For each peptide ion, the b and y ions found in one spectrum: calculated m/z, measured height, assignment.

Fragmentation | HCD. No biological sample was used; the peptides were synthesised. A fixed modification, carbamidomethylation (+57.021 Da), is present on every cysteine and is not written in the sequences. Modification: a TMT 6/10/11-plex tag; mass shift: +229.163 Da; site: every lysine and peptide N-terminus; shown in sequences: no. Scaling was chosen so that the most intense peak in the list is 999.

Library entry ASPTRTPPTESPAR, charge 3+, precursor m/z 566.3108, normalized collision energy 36
175.119 : 859 y1
246.156 : 20 y2
301.207 : 160 b1
343.209 : 100 y3
371.724 : 879 b5^2
379.196 : 150 y7^2
388.239 : 310 b2
422.248 : 380 b6^2
427.722 : 669 y8^2
430.241 : 539 y4
470.774 : 20 b7^2
478.246 : 20 y9^2
519.301 : 20 b8^2
559.283 : 70 y5
569.825 : 110 b9^2
586.340 : 170 b4
634.346 : 639 b10^2
655.347 : 130 y12^2
660.331 : 140 y6
677.862 : 639 b11^2
698.863 : 170 y13^2
742.441 : 20 b5
757.384 : 539 y7
761.907 : 509 b13^2
843.489 : 10 b6
854.437 : 999 y8
955.484 : 290 y9
1111.585 : 20 y10
1267.684 : 10 b10
1354.716 : 20 b11

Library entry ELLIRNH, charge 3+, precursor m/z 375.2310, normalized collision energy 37
156.077 : 340 y1
270.120 : 90 y2
359.213 : 999 b1
426.221 : 170 y3
427.787 : 120 b5^2
472.297 : 559 b2
484.808 : 60 b6^2
539.305 : 230 y4
585.381 : 250 b3
652.389 : 70 y5
698.465 : 60 b4
765.473 : 50 y6

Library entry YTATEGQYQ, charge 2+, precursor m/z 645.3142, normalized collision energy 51
147.076 : 999 y1
310.140 : 81 y2
393.234 : 837 b1
494.281 : 985 b2
565.318 : 797 b3
666.366 : 405 b4
795.409 : 203 b5
852.430 : 67 b6

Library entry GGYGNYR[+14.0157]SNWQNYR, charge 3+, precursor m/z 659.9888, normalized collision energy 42
175.119 : 999 y1
287.192 : 100 b1
338.182 : 170 y2
344.213 : 180 b2
452.225 : 150 y3
506.264 : 120 b7^2
507.276 : 280 b3
549.780 : 70 b8^2
564.298 : 460 b4
580.284 : 260 y4
606.802 : 200 b9^2
650.813 : 60 y9^2
678.341 : 999 b5
699.841 : 110 b10^2
763.871 : 150 b11^2
766.363 : 180 y5
820.892 : 190 b12^2
841.404 : 230 b6
880.406 : 170 y6
902.424 : 140 b13^2
967.438 : 350 y7